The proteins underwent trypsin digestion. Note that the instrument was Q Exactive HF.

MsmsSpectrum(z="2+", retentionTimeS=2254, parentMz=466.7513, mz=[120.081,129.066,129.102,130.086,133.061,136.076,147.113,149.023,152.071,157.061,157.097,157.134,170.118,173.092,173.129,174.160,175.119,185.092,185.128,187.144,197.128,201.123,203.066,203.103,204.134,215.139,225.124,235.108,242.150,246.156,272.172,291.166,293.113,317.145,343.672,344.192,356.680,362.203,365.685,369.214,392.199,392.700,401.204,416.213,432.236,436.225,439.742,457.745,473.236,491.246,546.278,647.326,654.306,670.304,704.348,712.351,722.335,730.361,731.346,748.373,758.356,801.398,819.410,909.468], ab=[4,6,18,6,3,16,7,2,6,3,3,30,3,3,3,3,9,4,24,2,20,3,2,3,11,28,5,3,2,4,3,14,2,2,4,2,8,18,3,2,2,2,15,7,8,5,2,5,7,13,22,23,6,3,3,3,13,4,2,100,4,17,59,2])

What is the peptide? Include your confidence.
IATTNWAR (99%)

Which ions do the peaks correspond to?
y1: 175.119
y2: 246.156
y3: 432.236
y4: 546.278
y5: 647.326
y6: 748.373
y7: 819.410
b2: 185.128
y6-H2O: 730.361
y6-NH3: 731.346
y6-H2O++: 365.685
y7-H2O: 801.398
y7-H2O++: 401.204
b4-H2O: 369.214
a2: 157.134
parent-H2O++: 457.745
int. AT: 173.092
int. TT-H2O: 185.092
int. TT: 203.103
int. TTN: 317.145